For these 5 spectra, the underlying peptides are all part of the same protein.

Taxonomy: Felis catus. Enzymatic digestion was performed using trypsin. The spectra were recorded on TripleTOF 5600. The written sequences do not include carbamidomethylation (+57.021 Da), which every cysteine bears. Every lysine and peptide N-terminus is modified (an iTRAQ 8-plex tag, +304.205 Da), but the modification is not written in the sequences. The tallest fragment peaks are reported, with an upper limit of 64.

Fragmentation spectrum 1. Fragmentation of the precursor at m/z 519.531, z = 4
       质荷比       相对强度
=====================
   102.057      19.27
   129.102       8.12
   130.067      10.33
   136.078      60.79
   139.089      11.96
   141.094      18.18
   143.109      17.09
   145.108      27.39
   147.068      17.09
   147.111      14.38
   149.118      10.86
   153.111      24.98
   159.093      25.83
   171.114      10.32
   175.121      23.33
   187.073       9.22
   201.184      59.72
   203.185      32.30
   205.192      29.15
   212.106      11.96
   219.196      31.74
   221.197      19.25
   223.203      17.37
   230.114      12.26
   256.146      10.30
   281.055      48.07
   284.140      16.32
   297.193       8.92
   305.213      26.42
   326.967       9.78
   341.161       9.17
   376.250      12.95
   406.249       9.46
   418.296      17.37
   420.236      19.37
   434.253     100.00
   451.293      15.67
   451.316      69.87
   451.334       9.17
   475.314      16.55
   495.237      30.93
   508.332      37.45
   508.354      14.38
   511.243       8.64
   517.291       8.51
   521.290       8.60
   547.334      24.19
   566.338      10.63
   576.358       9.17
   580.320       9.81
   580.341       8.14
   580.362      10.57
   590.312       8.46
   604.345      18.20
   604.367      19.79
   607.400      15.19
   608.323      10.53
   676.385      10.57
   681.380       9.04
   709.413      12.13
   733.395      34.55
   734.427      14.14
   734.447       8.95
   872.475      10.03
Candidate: EIEGLTQQYEEK (0.99)
Annotated peaks: 136.078 immonium Y | 305.213 whole tag | 434.253 b1 | 451.316 y1 | 547.334 b2 | 580.362 y2 | 676.385 b3 | 709.413 y3 | 733.395 b4 | 872.475 y4

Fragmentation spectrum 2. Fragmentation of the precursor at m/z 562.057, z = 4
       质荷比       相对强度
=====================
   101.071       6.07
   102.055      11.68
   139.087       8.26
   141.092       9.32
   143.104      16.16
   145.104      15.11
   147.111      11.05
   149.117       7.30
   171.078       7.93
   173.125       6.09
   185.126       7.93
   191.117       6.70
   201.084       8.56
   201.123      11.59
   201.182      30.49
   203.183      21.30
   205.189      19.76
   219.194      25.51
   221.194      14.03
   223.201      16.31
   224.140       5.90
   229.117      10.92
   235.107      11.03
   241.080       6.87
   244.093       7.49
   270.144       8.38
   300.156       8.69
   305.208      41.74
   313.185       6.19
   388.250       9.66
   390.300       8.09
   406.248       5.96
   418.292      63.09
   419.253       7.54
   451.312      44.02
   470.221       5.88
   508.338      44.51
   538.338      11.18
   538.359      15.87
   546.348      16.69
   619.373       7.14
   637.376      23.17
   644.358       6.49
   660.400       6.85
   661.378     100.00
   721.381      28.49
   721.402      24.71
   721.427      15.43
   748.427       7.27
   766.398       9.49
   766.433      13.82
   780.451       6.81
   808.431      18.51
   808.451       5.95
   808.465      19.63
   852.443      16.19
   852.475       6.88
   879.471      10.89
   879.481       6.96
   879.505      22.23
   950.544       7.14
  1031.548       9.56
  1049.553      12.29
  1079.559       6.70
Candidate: LQDFASTVEALEEGK (0.99)
Annotated peaks: 101.071 immonium Q | 102.055 immonium E | 300.156 internal VEA | 390.300 a1 | 418.292 b1 | 451.312 y1 | 508.338 y2 | 546.348 b2 | 619.373 y3-H2O | 637.376 y3 | 644.358 b3-NH3 | 661.378 b3 | 748.427 y4-H2O | 766.433 y4 | 780.451 a4 | 808.451 b4 | 879.481 b5 | 879.505 y5 | 950.544 y6 | 1049.553 b7-H2O

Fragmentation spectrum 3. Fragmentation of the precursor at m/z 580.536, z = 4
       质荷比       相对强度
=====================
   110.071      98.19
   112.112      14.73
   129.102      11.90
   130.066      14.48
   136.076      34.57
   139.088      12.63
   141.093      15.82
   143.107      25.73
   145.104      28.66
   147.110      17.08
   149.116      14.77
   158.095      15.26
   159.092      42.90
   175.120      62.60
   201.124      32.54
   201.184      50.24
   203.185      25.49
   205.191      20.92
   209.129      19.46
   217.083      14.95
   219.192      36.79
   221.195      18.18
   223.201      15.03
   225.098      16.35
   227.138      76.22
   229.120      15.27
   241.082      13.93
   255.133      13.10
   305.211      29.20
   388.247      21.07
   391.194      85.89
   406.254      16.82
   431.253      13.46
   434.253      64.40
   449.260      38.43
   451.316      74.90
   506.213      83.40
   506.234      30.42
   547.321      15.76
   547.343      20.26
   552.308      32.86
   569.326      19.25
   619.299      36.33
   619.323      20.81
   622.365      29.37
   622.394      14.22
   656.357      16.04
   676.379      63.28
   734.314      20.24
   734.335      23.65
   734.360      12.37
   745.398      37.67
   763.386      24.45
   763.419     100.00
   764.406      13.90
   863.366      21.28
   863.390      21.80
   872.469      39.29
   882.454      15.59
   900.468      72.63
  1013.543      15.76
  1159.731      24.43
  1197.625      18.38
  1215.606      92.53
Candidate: ELESHISDLQEDLDSER (0.99)
Annotated peaks: 110.071 immonium H | 158.095 y1-NH3 | 175.120 y1 | 201.124 internal IS | 225.098 internal SH | 229.120 internal DL | 305.211 whole tag | 391.194 y3 | 406.254 a1 | 434.253 b1 | 506.213 y4 | 547.343 b2 | 619.299 y5 | 676.379 b3 | 734.335 y6 | 745.398 b4-H2O | 763.419 b4 | 863.366 y7 | 872.469 a5 | 882.454 b5-H2O | 900.468 b5 | 1013.543 b6 | 1197.625 b8-H2O | 1215.606 b8

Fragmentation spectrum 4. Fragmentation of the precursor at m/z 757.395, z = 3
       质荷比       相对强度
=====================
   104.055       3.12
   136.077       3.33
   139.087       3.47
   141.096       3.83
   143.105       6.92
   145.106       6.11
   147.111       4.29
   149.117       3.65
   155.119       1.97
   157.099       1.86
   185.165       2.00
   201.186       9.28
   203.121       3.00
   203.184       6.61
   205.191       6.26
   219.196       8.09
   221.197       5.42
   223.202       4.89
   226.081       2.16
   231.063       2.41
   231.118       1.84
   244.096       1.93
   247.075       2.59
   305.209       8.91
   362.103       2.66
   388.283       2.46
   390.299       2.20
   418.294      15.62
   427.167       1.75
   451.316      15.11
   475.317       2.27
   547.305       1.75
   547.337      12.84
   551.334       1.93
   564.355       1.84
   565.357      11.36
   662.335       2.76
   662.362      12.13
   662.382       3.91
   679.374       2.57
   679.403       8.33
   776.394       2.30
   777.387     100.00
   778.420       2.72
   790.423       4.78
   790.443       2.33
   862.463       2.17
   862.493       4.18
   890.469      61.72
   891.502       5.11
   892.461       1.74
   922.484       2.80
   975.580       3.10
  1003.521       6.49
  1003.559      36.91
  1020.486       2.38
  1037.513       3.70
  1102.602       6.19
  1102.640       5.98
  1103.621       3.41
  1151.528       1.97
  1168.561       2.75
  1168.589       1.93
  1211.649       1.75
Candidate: LEDDILVMDDQNNK (0.99)
Annotated peaks: 104.055 immonium M | 247.075 internal MD | 305.209 whole tag | 390.299 a1 | 418.294 b1 | 451.316 y1 | 547.337 b2 | 565.357 y2 | 662.362 b3 | 662.382 y3-NH3 | 679.403 y3 | 777.387 b4 | 790.423 y4-NH3 | 890.469 b5 | 922.484 y5 | 1003.559 b6 | 1020.486 y6-NH3 | 1037.513 y6 | 1151.528 y7-NH3 | 1168.561 y7

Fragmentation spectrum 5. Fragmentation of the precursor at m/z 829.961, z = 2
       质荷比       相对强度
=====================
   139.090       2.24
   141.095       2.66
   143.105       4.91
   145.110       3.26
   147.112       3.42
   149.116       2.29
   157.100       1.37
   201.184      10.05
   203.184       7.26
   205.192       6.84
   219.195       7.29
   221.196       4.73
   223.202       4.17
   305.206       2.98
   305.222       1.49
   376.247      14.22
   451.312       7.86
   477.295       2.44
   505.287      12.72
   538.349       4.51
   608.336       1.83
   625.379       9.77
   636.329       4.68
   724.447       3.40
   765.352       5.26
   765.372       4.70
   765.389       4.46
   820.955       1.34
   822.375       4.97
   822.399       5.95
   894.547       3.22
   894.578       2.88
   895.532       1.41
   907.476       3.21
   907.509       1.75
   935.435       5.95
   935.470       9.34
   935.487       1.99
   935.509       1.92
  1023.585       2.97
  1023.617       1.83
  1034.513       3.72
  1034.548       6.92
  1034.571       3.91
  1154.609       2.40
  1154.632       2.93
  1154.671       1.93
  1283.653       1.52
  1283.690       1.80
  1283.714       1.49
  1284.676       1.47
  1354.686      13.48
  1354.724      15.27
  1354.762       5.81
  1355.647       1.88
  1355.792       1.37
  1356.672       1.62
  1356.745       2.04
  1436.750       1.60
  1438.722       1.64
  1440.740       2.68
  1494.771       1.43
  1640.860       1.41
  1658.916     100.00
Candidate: AEMEGLVSSK (0.99)
Annotated peaks: 376.247 b1 | 451.312 y1 | 477.295 a2 | 505.287 b2 | 538.349 y2 | 608.336 a3 | 625.379 y3 | 636.329 b3 | 724.447 y4 | 765.372 b4 | 820.955 p-H2O 2+ | 822.399 b5 | 894.547 y6 | 907.476 a6 | 935.487 b6 | 1023.585 y7 | 1034.548 b7 | 1154.632 y8 | 1283.690 y9 | 1658.916 p

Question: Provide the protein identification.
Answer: Myosin heavy chain 11 (MYH11, A0ABI7XLU1).